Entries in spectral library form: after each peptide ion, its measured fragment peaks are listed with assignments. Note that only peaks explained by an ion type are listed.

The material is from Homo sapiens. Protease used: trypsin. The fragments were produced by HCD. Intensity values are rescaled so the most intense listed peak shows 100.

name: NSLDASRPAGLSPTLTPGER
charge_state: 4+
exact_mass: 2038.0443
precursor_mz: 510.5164
peak_list:
  - {mz: 129.07, intensity: 3, ion: "int AG"}
  - {mz: 171.11, intensity: 7, ion: "int GL"}
  - {mz: 173.13, intensity: 5, ion: "int SL-CO"}
  - {mz: 174.09, intensity: 13, ion: "a2+"}
  - {mz: 175.12, intensity: 11, ion: "y1+"}
  - {mz: 181.10, intensity: 8, ion: "y3++"}
  - {mz: 199.11, intensity: 5, ion: "int PT"}
  - {mz: 201.12, intensity: 3, ion: "int SL"}
  - {mz: 202.08, intensity: 14, ion: "b2+"}
  - {mz: 215.14, intensity: 3, ion: "int TL"}
  - {mz: 226.12, intensity: 3, ion: "int PAG"}
  - {mz: 229.62, intensity: 25, ion: "y4++"}
  - {mz: 280.15, intensity: 3, ion: "y5++"}
  - {mz: 284.12, intensity: 3, ion: "int PGE"}
  - {mz: 297.15, intensity: 7, ion: "b3-H2O+"}
  - {mz: 298.14, intensity: 3, ion: "b3-NH3+"}
  - {mz: 315.17, intensity: 9, ion: "b3+"}
  - {mz: 361.18, intensity: 14, ion: "y3+"}
  - {mz: 426.73, intensity: 6, ion: "y8-H2O++"}
  - {mz: 430.19, intensity: 4, ion: "b4+"}
  - {mz: 435.74, intensity: 2, ion: "y8++"}
  - {mz: 441.21, intensity: 8, ion: "y4-NH3+"}
  - {mz: 458.23, intensity: 100, ion: "y4+"}
  - {mz: 559.28, intensity: 27, ion: "y5+"}
  - {mz: 576.29, intensity: 4, ion: "b12-H2O++"}
  - {mz: 585.30, intensity: 3, ion: "b12++"}
  - {mz: 654.36, intensity: 5, ion: "y6-H2O+"}
  - {mz: 672.37, intensity: 17, ion: "y6+"}
  - {mz: 675.34, intensity: 2, ion: "b14-H2O++"}
  - {mz: 744.36, intensity: 5, ion: "b7+"}
  - {mz: 755.40, intensity: 4, ion: "y7-H2O+"}
  - {mz: 773.41, intensity: 7, ion: "y7+"}
  - {mz: 852.46, intensity: 9, ion: "y8-H2O+"}
  - {mz: 853.94, intensity: 3, ion: "y17-H2O++"}
  - {mz: 870.46, intensity: 4, ion: "y8+"}
  - {mz: 1065.53, intensity: 3, ion: "b11-NH3+"}
  - {mz: 1082.56, intensity: 8, ion: "b11+"}
  - {mz: 1151.58, intensity: 3, ion: "b12-H2O+"}
  - {mz: 1152.57, intensity: 4, ion: "b12-NH3+"}
  - {mz: 1169.59, intensity: 10, ion: "b12+"}
Certainty: 99%